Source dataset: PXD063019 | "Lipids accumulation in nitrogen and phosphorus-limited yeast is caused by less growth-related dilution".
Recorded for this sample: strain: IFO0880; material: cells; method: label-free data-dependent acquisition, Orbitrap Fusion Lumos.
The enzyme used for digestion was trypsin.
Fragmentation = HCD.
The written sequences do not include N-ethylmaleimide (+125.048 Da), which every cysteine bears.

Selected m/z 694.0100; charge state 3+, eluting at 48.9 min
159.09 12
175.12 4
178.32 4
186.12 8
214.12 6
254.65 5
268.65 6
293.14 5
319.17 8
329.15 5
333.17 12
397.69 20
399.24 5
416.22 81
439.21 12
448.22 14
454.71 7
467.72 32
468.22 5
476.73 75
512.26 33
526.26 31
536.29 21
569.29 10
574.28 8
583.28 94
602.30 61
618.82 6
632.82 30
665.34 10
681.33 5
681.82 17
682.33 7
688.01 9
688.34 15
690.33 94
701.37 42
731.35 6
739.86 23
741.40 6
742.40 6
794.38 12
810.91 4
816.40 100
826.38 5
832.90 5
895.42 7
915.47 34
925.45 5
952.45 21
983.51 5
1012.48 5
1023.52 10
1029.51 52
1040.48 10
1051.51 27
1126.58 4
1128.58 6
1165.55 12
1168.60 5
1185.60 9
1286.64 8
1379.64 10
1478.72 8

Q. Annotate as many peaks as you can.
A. 175.12 -> y1 +R, 319.17 -> y3 +SG, 416.22 -> y4 +P, 602.30 -> y5 +W, 701.37 -> y6 +V, 816.40 -> y7 +D, 915.47 -> y8 +V, 1029.51 -> y9 +N, 1128.58 -> y10 +V, 1185.60 -> y11 +G, 1286.64 -> y12 +T, 399.24 -> b3 +REL, 536.29 -> b4 +H, 268.65 -> b4(2+), 665.34 -> b5 +E, 333.17 -> b5(2+), 794.38 -> b6 +E, 397.69 -> b6(2+), 895.42 -> b7 +T, 448.22 -> b7(2+), 952.45 -> b8 +G, 476.73 -> b8(2+), 1051.51 -> b9 +V, 526.26 -> b9(2+), 1165.55 -> b10 +N, 583.28 -> b10(2+), 632.82 -> b11(2+) +V, 1379.64 -> b12 +D, 690.33 -> b12(2+), 1478.72 -> b13 +V, 739.86 -> b13(2+), 832.90 -> b14(2+) +W, 293.14 -> y5-NH3(2+), 1012.48 -> y9-NH3, 439.21 -> b7-H2O(2+), 467.72 -> b8-H2O(2+), 468.22 -> b8-NH3(2+), 574.28 -> b10-H2O(2+), 681.33 -> b12-H2O(2+), 681.82 -> b12-NH3(2+), 731.35 -> b13-NH3(2+), 1023.52 -> a9, 688.01 -> parent-H2O(3+), 688.34 -> parent-NH3(3+), 186.12 -> internal VN-CO, 214.12 -> internal VN, 329.15 -> internal NVD, 159.09 -> immonium W

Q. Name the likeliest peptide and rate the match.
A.
* RELHEETGVNVDVWPSGR, firm, 99%

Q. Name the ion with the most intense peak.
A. The signal at m/z 816.40 corresponds to y7, namely the last 7 residues (DVWPSGR), charge 1+.

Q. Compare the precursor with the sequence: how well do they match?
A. The expected m/z is 694.0117, making the error -2.5 ppm.

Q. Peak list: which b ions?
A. b3, b4, b5, b6, b7, b8, b9, b10, b11, b12, b13 and b14.

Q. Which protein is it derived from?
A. Large ribosomal subunit protein mL46 (Rt10032_c24g6702, A0A511KRX3, Rhodotorula toruloides), residues 579 to 596; the same sequence is also encoded elsewhere (other genes: 3).